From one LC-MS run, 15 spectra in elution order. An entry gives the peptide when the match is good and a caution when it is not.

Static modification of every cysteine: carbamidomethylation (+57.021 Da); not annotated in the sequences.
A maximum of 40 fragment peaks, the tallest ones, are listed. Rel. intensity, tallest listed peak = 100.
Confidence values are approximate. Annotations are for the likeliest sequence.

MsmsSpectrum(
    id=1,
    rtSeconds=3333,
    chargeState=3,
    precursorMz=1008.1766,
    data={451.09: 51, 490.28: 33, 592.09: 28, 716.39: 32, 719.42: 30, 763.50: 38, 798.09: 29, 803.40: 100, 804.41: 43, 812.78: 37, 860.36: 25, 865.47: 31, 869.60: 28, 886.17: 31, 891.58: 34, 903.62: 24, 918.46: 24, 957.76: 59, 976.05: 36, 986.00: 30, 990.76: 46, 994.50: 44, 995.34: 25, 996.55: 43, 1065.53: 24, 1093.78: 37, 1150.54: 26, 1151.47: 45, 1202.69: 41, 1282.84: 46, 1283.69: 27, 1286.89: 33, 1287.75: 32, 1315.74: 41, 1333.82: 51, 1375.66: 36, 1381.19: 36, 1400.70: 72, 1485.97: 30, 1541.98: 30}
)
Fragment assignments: 451.09 = b4; 490.28 = y4; 716.39 = b7-H2O; 803.40 = y7; 804.41 = y7 13C; 860.36 = y15-H2O^2+; 869.60 = y15^2+; 918.46 = y8; 1065.53 = y9; 1202.69 = y10; 1286.89 = y23^2+; 1315.74 = y11; 1400.70 = b13; 1485.97 = y13
Match: LHAEPGEKPNPN(deam)DHLGLHFDLTVPFAR (about even, 60%); LHAEPGEKPN(deam)PNDHLGLHFDLTVPFAR (less likely, 20%)
The fragments leave the site open.

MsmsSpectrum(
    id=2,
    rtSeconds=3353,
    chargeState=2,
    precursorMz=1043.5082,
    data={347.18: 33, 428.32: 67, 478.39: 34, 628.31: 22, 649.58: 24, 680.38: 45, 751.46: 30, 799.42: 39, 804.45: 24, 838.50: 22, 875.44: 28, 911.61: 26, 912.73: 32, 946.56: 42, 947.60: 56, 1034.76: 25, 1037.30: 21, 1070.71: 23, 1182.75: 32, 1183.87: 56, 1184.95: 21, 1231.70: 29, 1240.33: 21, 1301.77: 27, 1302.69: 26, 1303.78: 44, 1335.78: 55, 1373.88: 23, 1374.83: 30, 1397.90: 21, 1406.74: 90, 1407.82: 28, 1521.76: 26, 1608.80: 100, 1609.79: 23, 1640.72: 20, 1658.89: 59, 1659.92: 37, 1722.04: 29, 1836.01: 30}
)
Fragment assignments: 347.18 = b3-H2O; 428.32 = y4; 478.39 = b4; 680.38 = b6; 751.46 = b7; 838.50 = b8; 1034.76 = prec-H2O^2+; 1070.71 = y10-H2O; 1231.70 = y11-NH3; 1335.78 = y12; 1406.74 = y13; 1407.82 = y13 13C; 1521.76 = y14; 1608.80 = y15; 1609.79 = y15 13C; 1640.72 = b15-H2O; 1658.89 = b15; 1659.92 = b15 13C; 1722.04 = y16
Match: HNIISN(deam)ASCTTNCLAPLAK (highly likely, 90%)

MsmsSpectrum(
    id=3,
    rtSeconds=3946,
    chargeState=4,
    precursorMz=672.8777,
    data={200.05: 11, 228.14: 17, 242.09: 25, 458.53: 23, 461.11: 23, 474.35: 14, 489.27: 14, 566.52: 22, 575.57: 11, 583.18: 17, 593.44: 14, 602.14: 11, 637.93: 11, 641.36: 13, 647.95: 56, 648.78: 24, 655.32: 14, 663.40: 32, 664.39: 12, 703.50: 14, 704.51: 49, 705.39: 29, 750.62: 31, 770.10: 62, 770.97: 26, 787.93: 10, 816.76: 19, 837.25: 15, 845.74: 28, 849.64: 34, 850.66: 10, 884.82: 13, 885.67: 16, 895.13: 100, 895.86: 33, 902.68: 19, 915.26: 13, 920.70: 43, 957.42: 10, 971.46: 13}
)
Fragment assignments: 242.09 = b2; 461.11 = b9^2+; 474.35 = y8^2+; 575.57 = b11^2+; 647.95 = y11^2+; 704.51 = y12^2+; 750.62 = b7; 770.10 = y13^2+; 849.64 = b8; 850.66 = b8 13C; 884.82 = y15^2+; 902.68 = b9-H2O; 920.70 = b9
Match: LQAKPVIVATQMLESMIHAPRPTR as its M+1 isotope (highly likely, 85%)

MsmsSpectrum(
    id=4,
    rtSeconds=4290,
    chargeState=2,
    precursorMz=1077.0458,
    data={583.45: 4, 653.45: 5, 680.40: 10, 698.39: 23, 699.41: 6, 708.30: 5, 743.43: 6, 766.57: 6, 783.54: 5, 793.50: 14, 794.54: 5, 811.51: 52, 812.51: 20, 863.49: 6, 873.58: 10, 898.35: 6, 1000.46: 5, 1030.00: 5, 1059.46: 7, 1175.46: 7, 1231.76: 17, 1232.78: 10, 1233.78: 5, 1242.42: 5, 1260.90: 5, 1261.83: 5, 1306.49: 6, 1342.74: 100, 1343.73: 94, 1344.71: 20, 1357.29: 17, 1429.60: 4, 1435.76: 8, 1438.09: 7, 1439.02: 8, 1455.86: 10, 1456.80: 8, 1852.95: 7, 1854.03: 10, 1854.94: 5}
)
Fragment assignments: 680.40 = b7-H2O; 698.39 = b7; 699.41 = b7 13C; 783.54 = a8; 793.50 = b8-H2O; 811.51 = b8; 812.51 = b8 13C; 873.58 = y9; 1342.74 = y13; 1343.73 = y13 13C; 1455.86 = y14; 1456.80 = y14 13C; 1852.95 = b18; 1854.03 = b18 13C
Match: N(deam)GIGELLIPENEPGSSIMPGK (about even, 50%)

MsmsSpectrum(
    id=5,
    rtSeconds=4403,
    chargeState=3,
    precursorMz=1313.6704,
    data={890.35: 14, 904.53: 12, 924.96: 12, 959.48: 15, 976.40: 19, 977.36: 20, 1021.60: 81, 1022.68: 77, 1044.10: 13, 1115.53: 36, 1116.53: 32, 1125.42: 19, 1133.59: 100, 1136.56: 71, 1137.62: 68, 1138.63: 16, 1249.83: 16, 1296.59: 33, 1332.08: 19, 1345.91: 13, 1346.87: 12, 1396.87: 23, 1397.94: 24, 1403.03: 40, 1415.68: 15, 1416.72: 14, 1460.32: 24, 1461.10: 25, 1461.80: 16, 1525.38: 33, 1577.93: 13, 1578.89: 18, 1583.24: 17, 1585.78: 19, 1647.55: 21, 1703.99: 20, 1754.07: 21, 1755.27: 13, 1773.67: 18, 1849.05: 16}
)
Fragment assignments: 1021.60 = y9; 1125.42 = y20^2+; 1136.56 = y10; 1249.83 = y11; 1332.08 = y23^2+; 1345.91 = b24^2+; 1396.87 = y12; 1397.94 = y12 13C; 1577.93 = b14; 1849.05 = y17-H2O
Match: TYLGVIEDESGLHYLRPETAQGIFIN(deam)FQNVVTSAR (about even, 55%); TYLGVIEDESGLHYLRPETAQGIFINFQN(deam)VVTSAR (less likely, 20%); TYLGVIEDESGLHYLRPETAQGIFINFQ(deam)NVVTSAR (less likely, 15%)
The fragments leave the site open.

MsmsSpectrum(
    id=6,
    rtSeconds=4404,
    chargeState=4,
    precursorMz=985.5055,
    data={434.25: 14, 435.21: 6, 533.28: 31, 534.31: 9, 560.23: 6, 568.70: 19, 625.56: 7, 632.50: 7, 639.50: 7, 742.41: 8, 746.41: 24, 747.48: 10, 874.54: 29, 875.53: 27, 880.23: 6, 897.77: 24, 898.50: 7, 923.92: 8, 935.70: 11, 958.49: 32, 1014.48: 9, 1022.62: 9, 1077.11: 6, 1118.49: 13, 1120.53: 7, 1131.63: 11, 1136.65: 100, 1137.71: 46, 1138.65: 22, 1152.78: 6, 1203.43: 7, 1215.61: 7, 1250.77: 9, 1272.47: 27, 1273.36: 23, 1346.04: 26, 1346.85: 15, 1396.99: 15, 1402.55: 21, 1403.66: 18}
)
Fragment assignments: 434.25 = y4; 533.28 = y5; 625.56 = y11^2+; 632.50 = y6; 639.50 = b12^2+; 747.48 = y7; 875.53 = y8; 897.77 = b24^3+; 923.92 = b16^2+; 1022.62 = y9; 1136.65 = y10; 1137.71 = y10 13C; 1215.61 = b22^2+; 1272.47 = b23^2+; 1346.04 = b24^2+; 1402.55 = b25^2+
Match: TYLGVIEDESGLHYLRPETAQGIFINFQN(deam)VVTSAR (about even, 40%); TYLGVIEDESGLHYLRPETAQGIFINFQ(deam)NVVTSAR (less likely, 35%); TYLGVIEDESGLHYLRPETAQGIFIN(deam)FQNVVTSAR (less likely, 10%)
The fragments leave the site open.

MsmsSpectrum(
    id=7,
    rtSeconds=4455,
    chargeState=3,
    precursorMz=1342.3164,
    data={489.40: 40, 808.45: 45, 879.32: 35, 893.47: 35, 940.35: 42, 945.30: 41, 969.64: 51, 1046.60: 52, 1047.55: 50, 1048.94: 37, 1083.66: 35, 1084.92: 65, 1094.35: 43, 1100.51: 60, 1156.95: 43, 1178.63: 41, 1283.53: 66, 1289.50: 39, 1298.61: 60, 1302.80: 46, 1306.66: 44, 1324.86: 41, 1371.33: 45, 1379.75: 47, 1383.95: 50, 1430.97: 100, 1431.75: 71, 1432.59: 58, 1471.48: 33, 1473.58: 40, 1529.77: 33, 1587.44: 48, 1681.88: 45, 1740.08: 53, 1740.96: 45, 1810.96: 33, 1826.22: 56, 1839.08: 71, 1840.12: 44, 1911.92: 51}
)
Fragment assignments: 489.40 = y4; 1083.66 = b11; 1094.35 = y20^2+; 1100.51 = y30^3+; 1178.63 = y10; 1283.53 = b13; 1298.61 = y24^2+; 1379.75 = y12; 1430.97 = b14; 1740.08 = b17; 1740.96 = b17 13C; 1810.96 = y17; 1839.08 = b18; 1840.12 = b18 13C; 1911.92 = y18
Match: AADEVIAGKLDAEFPLVVFQTGSGTQ(deam)SNMN(deam)TNEVISNR (less likely, 35%); AADEVIAGKLDAEFPLVVFQTGSGTQ(deam)SNMNTN(deam)EVISNR (less likely, 30%); AADEVIAGKLDAEFPLVVFQTGSGTQ(deam)SNMNTNEVISN(deam)R (less likely, 5%)
The fragments leave the site open.

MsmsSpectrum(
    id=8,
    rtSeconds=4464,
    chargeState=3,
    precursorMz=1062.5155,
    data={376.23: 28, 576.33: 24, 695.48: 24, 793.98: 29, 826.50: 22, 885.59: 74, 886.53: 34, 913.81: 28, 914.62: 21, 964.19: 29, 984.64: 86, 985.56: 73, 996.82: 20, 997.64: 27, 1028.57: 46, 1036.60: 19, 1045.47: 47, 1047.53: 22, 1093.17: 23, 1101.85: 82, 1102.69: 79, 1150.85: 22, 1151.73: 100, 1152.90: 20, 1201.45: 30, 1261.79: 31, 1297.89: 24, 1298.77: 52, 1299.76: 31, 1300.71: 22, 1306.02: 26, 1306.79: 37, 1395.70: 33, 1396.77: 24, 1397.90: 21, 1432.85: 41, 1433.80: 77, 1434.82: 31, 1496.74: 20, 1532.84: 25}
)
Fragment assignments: 376.23 = y3; 576.33 = b5; 885.59 = b8; 886.53 = b8 13C; 913.81 = y17^2+; 964.19 = y18^2+; 984.64 = b9; 996.82 = b19^2+; 1047.53 = y9; 1101.85 = y20^2+; 1150.85 = y21^2+; 1306.02 = y24^2+; 1395.70 = y12; 1396.77 = y12 13C
Match: LDAEFPLVVFQTGSGTQSNM(ox)N(deam)TNEVISNR (about even, 45%); LDAEFPLVVFQTGSGTQSNM(ox)NTN(deam)EVISNR (less likely, 25%); LDAEFPLVVFQTGSGTQSNM(ox)NTNEVISN(deam)R (less likely, 5%); LDAEFPLVVFQTGSGTQSN(deam)M(ox)NTNEVISNR (less likely, 5%)
The fragments leave the site open.

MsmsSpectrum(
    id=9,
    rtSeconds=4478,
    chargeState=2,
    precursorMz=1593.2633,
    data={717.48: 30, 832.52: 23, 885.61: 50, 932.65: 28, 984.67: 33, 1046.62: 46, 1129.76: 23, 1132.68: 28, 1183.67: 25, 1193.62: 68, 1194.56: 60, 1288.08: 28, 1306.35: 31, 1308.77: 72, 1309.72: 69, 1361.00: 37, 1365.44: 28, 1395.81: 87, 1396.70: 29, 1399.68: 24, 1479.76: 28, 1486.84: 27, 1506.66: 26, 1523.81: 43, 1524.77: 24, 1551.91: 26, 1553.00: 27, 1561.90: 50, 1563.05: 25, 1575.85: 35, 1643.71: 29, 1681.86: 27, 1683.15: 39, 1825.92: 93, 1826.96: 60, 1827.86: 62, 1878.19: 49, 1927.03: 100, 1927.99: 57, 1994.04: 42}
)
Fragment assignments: 717.48 = y6; 832.52 = y15-H2O^2+; 885.61 = b8; 932.65 = y8; 984.67 = b9; 1046.62 = y9; 1193.62 = y10; 1194.56 = y10 13C; 1308.77 = y11; 1309.72 = y11 13C; 1361.00 = b12; 1395.81 = y12; 1396.70 = y12 13C; 1486.84 = b14-H2O; 1523.81 = y13; 1524.77 = y13 13C; 1561.90 = b15; 1563.05 = b15 13C; 1681.86 = y15; 1825.92 = y17; 1826.96 = y17 13C; 1878.19 = b18; 1927.03 = y18; 1927.99 = y18 13C
Match: LDAEFPLVVFQTGSGTQSN(deam)M(ox)NTNEVISNR (more likely than not, 65%); LDAEFPLVVFQTGSGTQSNM(ox)NTN(deam)EVISNR (less likely, 10%); LDAEFPLVVFQTGSGTQSNM(ox)N(deam)TNEVISNR (less likely, 10%)
The fragments leave the site open.

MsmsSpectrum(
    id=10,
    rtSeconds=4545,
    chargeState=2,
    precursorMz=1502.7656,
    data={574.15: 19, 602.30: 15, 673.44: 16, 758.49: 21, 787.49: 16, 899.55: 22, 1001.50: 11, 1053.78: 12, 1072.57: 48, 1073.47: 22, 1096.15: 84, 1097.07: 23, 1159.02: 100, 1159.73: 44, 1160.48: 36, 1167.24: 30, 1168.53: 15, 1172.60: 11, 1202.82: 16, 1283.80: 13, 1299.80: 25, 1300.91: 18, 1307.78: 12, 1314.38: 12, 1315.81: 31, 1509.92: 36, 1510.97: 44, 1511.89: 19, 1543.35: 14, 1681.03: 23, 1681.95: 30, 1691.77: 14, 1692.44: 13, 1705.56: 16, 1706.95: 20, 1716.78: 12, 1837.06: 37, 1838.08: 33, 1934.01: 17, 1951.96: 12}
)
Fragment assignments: 602.30 = b6; 673.44 = b7; 758.49 = y7; 899.55 = b9; 1001.50 = y9; 1053.78 = y21^2+ or b11; 1072.57 = y10; 1073.47 = y10 13C; 1168.53 = b12; 1299.80 = y12; 1300.91 = y12 13C; 1307.78 = b14-NH3; 1509.92 = y14; 1681.03 = y16; 1681.95 = y16 13C; 1837.06 = y18; 1838.08 = y18 13C; 1934.01 = y19-H2O; 1951.96 = y19
Match: AGVQVFAPEPGN(deam)GVGNPIQVAQDAIAEAQR (highly likely, 85%)

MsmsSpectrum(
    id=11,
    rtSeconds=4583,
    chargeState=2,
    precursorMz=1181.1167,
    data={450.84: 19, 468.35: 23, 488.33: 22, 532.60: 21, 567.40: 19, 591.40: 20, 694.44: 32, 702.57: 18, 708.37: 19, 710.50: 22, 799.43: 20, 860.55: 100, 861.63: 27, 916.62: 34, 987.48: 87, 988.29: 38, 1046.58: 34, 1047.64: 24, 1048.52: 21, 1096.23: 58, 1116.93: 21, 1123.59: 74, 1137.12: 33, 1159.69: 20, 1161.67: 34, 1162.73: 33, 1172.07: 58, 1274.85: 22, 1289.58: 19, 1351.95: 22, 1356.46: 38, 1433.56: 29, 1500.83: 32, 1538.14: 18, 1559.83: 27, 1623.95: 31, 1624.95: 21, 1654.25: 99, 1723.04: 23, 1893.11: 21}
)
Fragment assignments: 591.40 = y5; 860.55 = y8; 861.63 = y8 13C; 1046.58 = y10; 1047.64 = y10 13C; 1161.67 = y11; 1172.07 = prec-H2O^2+; 1274.85 = y12; 1500.83 = b14; 1623.95 = y15; 1624.95 = y15 13C; 1723.04 = y16
Match: GIPQIEVSFDIDAN(deam)GIVHVHAK as its M+1 isotope (more likely than not, 65%); GIPQ(deam)IEVSFDIDAN(deam)GIVHVHAK (less likely, 20%)
Deamidation and a 13C precursor both add about 1 Da.

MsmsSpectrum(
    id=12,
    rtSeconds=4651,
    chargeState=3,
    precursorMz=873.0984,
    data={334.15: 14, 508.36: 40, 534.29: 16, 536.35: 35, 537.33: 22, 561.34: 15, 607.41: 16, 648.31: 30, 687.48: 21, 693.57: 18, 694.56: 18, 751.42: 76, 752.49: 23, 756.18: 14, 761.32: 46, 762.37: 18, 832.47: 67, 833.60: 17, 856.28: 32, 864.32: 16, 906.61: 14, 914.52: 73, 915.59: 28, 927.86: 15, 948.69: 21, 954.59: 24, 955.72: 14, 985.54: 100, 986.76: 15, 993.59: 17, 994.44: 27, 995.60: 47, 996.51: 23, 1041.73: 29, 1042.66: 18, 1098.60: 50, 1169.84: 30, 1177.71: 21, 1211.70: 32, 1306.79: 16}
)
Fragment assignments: 536.35 = y4; 561.34 = b6; 756.18 = b14^2+; 832.47 = b16-H2O^2+; 864.32 = y15^2+; 954.59 = b18-H2O^2+; 993.59 = y9; 1041.73 = b20^2+; 1177.71 = b12
Match: AYAAAIEQ(deam)ATSVFWNGPM(ox)GVFEIK (less likely, 20%); AYAAAIEQATSVFWN(deam)GPM(ox)GVFEIK (less likely, 10%); AYAAAIEQATSVFWNGPM(ox)GVFEIK as its M+1 isotope (less likely, 10%)

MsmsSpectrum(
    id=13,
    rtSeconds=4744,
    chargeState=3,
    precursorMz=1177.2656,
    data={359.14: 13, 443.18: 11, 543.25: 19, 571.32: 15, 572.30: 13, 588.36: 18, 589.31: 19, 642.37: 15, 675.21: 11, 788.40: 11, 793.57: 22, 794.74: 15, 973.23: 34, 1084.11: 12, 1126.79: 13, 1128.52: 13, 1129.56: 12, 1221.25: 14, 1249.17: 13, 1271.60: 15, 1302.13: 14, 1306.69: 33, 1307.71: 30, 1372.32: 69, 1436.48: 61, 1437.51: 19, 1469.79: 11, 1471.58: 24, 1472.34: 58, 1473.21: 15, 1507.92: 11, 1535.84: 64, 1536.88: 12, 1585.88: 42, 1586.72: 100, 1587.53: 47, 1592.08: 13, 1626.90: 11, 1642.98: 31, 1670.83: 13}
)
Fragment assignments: 359.14 = b3 or y3; 443.18 = b4-NH3; 571.32 = y5 or b6-NH3; 588.36 = b6; 642.37 = b7-NH3; 793.57 = b16^2+; 973.23 = y18^2+; 1128.52 = y21^2+; 1249.17 = y24^2+; 1306.69 = y25^2+; 1372.32 = y26^2+; 1436.48 = y27^2+; 1469.79 = b15-NH3; 1535.84 = y30^2+; 1585.88 = b16; 1642.98 = y32^2+ or b32^2+
Match: NMITGAAQMDGAILVVAATDGPMPQ(deam)THEHVLLAR (about even, 40%)

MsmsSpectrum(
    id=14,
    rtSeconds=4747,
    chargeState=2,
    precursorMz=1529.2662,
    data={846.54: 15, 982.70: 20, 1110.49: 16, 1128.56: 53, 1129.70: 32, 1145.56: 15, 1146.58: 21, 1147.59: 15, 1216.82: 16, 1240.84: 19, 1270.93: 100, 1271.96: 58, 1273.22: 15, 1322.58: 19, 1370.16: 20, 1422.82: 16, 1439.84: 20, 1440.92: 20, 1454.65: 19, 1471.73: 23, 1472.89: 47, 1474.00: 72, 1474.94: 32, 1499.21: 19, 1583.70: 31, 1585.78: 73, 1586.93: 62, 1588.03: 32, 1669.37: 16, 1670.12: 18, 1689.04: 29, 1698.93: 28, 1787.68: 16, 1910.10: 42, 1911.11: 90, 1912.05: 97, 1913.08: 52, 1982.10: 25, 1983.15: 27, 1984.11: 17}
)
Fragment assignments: 846.54 = y7; 982.70 = y19-H2O^2+; 1128.56 = b13-H2O; 1129.70 = b13-H2O 13C; 1145.56 = y10; 1146.58 = b13; 1147.59 = b13 13C; 1216.82 = y11; 1454.65 = b16-NH3; 1471.73 = b16; 1585.78 = y15; 1586.93 = y15 13C; 1698.93 = y16; 1911.11 = y18; 1982.10 = y19; 1983.15 = y19 13C
Match: GLATGLGDEGGFAPN(deam)LPSNAAALDLICEAIK as its M+1 isotope (more likely than not, 70%); GLATGLGDEGGFAPN(deam)LPSN(deam)AAALDLICEAIK (less likely, 15%)
Deamidation and a 13C precursor both add about 1 Da.

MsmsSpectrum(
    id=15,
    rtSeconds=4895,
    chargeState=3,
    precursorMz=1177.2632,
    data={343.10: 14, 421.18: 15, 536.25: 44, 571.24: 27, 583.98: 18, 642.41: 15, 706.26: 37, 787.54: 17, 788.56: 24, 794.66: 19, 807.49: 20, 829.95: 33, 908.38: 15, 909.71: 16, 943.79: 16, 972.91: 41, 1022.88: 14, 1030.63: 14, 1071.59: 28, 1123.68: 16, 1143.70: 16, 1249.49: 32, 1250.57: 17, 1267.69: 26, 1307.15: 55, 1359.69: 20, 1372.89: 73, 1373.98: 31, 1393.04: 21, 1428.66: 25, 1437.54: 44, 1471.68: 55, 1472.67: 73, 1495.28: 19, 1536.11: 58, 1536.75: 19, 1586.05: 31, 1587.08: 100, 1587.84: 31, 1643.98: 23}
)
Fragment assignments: 642.41 = b7-NH3; 787.54 = b8; 972.91 = b20^2+; 1022.88 = y19^2+; 1143.70 = b12-H2O; 1249.49 = y24^2+; 1307.15 = y25^2+; 1471.68 = y28^2+ or b29-H2O^2+; 1536.11 = y30^2+; 1586.05 = b16; 1587.08 = y14
Match: NMITGAAQMDGAILVVAATDGPMPQ(deam)THEHVLLAR (more likely than not, 65%)

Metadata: The sample under study is from Cutibacterium granulosum DSM 20700. Peptides were produced with trypsin as the protease. Data were collected with CID fragmentation on Orbitrap Fusion Lumos. Expect fragment mass errors of up to 0.5 m/z.